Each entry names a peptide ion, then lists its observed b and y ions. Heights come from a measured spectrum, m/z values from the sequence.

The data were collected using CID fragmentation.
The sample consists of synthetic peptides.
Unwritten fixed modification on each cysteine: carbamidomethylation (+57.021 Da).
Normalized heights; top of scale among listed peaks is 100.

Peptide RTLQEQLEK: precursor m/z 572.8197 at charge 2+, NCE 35
250.15	2	b4²⁺
258.16	34	b2
259.15	4	y4²⁺
276.16	16	y2
314.67	7	b5²⁺
323.67	3	y5²⁺
371.24	18	b3
378.70	6	b6²⁺
389.24	17	y3
435.25	6	b7²⁺
444.25	1	y7²⁺
499.30	50	b4
517.30	20	y4
628.34	63	b5
646.34	10	y5
756.40	71	b6
774.40	4	y6
869.48	76	b7
887.48	5	y7
988.53	8	y8
998.53	100	b8

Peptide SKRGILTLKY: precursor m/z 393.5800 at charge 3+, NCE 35
182.08	81	y1
212.13	7	y3²⁺
215.13	6	b4²⁺
262.66	13	y4²⁺
271.67	19	b5²⁺
310.18	22	y2
319.20	17	y5²⁺
328.22	41	b6²⁺
372.24	19	b3
375.74	35	y6²⁺
378.74	36	b7²⁺
404.25	1	y7²⁺
423.26	16	y3
429.26	3	b4
435.28	35	b8²⁺
482.30	12	y8²⁺
499.33	100	b9²⁺
524.31	57	y4
542.34	23	b5
546.35	5	y9²⁺
637.39	15	y5
655.42	15	b6
756.47	3	b7
869.56	30	b8

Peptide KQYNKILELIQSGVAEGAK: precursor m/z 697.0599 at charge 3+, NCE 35
218.15	2	y2
275.17	8	y3
331.68	1	b5²⁺
388.23	2	b6²⁺
404.21	9	y4
420.22	4	b3
423.72	7	y9²⁺
444.77	5	b7²⁺
475.25	14	y5
480.26	9	y10²⁺
509.29	17	b8²⁺
534.27	3	b4
536.80	7	y11²⁺
565.83	61	b9²⁺
574.32	15	y6
601.32	6	y12²⁺
622.37	91	b10²⁺
631.34	73	y7
662.36	12	b5
686.40	38	b11²⁺
714.41	4	y14²⁺
718.37	64	y8
729.92	100	b12²⁺
758.43	22	b13²⁺
775.45	15	b6
778.46	6	y15²⁺
807.96	18	b14²⁺
835.48	6	y16²⁺
843.48	13	b15²⁺
846.43	68	y9
888.53	14	b7
908.00	41	b16²⁺
917.01	7	y17²⁺
936.51	11	b17²⁺
959.52	22	y10
972.03	33	b18²⁺
981.04	11	y18²⁺
1017.57	7	b8
1072.60	5	y11
1130.66	8	b9
1201.64	2	y12
1243.74	4	b10

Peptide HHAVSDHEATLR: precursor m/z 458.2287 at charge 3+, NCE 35
175.12	5	y1
266.63	2	b5²⁺
275.13	28	b2
288.20	2	y2
324.15	6	b6²⁺
346.16	2	b3
363.70	30	y6²⁺
389.25	12	y3
392.68	19	b7²⁺
421.21	5	y7²⁺
445.23	4	b4
464.73	7	y8²⁺
492.72	5	b9²⁺
514.26	11	y9²⁺
532.26	2	b5
543.24	1	b10²⁺
549.78	100	y10²⁺
589.33	25	y5
599.78	1	b11²⁺
618.31	57	y11²⁺
647.29	15	b6
726.39	2	y6
928.45	2	y8